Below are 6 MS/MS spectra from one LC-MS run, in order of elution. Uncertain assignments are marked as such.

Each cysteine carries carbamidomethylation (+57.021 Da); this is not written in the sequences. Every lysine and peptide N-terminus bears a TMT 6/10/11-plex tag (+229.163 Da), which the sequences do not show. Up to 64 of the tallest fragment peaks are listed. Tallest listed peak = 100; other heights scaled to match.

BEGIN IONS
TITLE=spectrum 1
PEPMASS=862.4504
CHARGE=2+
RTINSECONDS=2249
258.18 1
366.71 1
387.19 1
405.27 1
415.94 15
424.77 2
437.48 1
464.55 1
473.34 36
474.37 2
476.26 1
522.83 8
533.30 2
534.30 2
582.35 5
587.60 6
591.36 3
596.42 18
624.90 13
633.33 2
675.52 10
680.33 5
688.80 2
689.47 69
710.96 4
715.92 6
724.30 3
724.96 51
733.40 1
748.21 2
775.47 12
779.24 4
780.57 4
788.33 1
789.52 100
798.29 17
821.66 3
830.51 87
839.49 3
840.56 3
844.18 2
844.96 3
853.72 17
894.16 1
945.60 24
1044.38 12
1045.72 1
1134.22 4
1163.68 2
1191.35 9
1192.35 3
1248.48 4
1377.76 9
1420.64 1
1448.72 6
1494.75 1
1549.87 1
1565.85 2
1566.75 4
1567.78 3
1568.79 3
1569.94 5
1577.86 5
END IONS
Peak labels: {"y4": 476.26, "y6": 680.33, "y7": 779.24, "b1": 587.60, "b3": 830.51, "b4": 945.60, "b5": 1044.38, "b5++": 522.83, "b6++": 596.42, "b7": 1248.48, "b7++": 624.90, "b8": 1377.76, "b8++": 689.47, "b9": 1448.72, "b9++": 724.96, "b10": 1577.86, "b10++": 789.52, "prec-H2O++": 853.72}
Candidate sequences:
1) KQN[Deamidated]DVFGEAEQ: 95%
Elemental formula: C69[13C]8H120N16[15N]2O26; Calculated mass: 1722.8830 Da; Mass error: +1.9 ppm; Organism: Homo sapiens

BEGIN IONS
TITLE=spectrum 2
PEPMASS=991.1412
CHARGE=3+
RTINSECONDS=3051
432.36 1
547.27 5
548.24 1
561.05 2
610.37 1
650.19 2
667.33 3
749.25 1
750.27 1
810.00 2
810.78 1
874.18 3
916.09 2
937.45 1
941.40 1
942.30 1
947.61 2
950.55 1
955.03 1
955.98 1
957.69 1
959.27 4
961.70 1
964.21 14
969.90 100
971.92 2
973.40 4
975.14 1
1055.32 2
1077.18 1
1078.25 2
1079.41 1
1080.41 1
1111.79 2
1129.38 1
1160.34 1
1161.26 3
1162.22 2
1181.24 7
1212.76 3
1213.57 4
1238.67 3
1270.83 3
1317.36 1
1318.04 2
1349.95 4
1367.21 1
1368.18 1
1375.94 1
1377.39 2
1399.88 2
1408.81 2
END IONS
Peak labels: {"y5": 650.19, "y21++": 1212.76, "b3": 547.27, "b13++": 810.00, "b14++": 874.18, "b19++": 1161.26, "b3 13C": 548.24}
Candidate sequences:
1) SDDSSRNEVISAQQM[Oxidation]SQIVSCEVR selected as M+1: 80%

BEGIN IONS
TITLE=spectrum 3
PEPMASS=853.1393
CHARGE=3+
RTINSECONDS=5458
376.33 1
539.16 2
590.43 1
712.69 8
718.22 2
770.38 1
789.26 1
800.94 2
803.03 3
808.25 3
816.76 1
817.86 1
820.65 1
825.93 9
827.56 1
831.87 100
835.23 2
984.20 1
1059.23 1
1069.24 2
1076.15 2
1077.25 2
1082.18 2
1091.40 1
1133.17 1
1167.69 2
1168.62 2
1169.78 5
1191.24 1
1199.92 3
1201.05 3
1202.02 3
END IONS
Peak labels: {"y5++": 539.16, "y8++": 712.69, "y14-H2O++": 1069.24, "b15-H2O++": 1082.18}
Candidate sequences:
1) TANQLM[Oxidation]NDFAEKETLK selected as M+1: 50%

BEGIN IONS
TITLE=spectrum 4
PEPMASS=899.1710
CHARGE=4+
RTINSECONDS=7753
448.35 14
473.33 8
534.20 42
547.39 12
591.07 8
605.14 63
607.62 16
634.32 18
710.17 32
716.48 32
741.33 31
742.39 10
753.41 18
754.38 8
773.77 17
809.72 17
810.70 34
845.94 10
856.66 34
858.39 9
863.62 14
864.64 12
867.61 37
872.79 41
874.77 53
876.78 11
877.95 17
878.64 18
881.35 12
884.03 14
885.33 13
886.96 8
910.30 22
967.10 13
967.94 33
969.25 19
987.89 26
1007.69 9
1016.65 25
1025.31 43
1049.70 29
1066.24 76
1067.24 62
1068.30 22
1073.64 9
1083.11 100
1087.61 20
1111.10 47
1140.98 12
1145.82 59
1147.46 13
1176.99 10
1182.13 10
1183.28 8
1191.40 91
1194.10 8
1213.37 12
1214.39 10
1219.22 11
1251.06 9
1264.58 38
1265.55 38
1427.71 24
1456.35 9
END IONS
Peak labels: no ion series assigned
Candidate sequences: no reliable match

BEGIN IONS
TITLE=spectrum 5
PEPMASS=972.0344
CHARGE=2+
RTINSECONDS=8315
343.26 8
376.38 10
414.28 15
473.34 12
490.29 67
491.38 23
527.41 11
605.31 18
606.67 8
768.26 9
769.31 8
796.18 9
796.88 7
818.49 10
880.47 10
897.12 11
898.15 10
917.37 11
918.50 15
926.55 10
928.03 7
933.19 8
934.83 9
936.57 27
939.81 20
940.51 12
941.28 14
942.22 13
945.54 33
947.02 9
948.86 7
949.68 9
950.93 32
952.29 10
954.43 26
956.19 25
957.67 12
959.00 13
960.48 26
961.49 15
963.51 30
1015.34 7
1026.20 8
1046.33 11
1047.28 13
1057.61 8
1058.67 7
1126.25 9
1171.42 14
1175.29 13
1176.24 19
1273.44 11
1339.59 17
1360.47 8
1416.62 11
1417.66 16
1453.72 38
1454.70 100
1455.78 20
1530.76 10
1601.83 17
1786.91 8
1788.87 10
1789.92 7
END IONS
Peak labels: {"y1": 376.38, "y2": 490.29, "y3": 605.31, "y4": 768.26, "y10": 1416.62, "b1": 343.26, "b2": 414.28, "b3": 527.41, "b6": 818.49, "b7": 917.37, "b11": 1453.72, "y2-NH3": 473.34, "y5-NH3": 880.47, "y2 13C": 491.38}
Candidate sequences:
1) LALGSFVEEYN[Deamidated]NK: 98%
Elemental formula: C83[13C]8H141N17[15N]2O27; Calculated mass: 1942.0453 Da; Mass error: +4.6 ppm; Organism: Homo sapiens

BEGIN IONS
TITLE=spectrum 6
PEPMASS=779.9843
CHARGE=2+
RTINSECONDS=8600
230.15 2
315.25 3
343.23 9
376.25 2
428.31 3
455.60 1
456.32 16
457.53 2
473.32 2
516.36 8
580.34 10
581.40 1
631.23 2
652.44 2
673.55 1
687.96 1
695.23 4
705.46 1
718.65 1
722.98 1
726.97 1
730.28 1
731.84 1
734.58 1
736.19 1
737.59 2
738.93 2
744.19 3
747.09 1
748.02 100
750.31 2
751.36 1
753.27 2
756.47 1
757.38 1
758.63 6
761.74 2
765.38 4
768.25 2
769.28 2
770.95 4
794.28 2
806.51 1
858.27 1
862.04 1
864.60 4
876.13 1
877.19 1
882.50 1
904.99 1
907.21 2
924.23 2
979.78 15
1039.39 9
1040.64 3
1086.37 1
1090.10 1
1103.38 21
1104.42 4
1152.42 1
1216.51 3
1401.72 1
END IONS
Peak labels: {"y3": 580.34, "y4": 695.23, "y5": 794.28, "y8": 1103.38, "y9": 1216.51, "b1": 343.23, "b2": 456.32, "b4": 652.44, "b5": 765.38, "b6": 864.60, "b7": 979.78, "a1": 315.25, "a2": 428.31, "a5": 737.59, "prec-H2O++": 770.95, "y3 13C": 581.40, "y8 13C": 1104.42}
Candidate sequences:
1) LIPVLVN[Deamidated]GM[Oxidation]K: 99%
Elemental formula: C66[13C]8H129N13[15N]2O18S; Calculated mass: 1557.9570 Da; Mass error: -1.9 ppm; Organism: Homo sapiens

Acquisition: Species: Homo sapiens. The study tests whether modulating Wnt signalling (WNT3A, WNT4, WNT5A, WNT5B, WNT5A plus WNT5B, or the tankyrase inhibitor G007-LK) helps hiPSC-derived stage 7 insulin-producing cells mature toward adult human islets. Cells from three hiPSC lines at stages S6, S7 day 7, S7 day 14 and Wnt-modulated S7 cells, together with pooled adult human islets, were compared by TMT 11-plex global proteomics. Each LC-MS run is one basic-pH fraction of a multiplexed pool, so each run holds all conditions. Conditions of this sample: run type: fraction series; material: hiPSC-derived pancreatic endocrine cells and adult pancreatic islets (mixed in TMT pool); extract: basic pH reversed-phase peptide fraction. Protease for the digest: trypsin. The peptide ions were fragmented by CID; the mass spectrometer was Orbitrap Fusion. The fragment scans are low resolution (about ±0.5 m/z).